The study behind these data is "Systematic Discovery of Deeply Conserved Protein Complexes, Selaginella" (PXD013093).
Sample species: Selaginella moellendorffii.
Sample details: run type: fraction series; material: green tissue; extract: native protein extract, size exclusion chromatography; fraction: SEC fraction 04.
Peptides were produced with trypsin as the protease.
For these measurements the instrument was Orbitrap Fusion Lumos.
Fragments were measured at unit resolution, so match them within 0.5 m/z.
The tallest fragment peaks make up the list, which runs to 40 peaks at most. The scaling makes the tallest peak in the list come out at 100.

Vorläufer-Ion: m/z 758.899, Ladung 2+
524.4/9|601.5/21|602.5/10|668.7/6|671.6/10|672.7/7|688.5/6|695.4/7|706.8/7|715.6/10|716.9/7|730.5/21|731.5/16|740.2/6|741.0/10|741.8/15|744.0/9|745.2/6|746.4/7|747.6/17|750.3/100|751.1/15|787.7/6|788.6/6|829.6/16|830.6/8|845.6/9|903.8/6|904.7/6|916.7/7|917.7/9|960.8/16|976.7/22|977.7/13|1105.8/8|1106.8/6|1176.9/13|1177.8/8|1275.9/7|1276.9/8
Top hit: QLVAEFVEPEEVK
Match confidence: 0.99
Lower-ranked matches: none found
Bond coverage: 7 of 12
Residues whose order the peaks leave open: Q1-L2, P9-K13
Assignments: 601.5 [y5] | 730.5 [y6] | 829.6 [y7] | 976.7 [y8] | 1105.8 [y9] | 1176.9 [y10] | 1275.9 [y11] | 688.5 [b6] | 787.7 [b7] | 916.7 [b8] | 524.4 [b5-NH3] | 750.3 [precursor-H2O 2+] | 602.5 [y5 13C] | 830.6 [y7 13C] | 977.7 [y8 13C] | 1106.8 [y9 13C] | 1177.8 [y10 13C]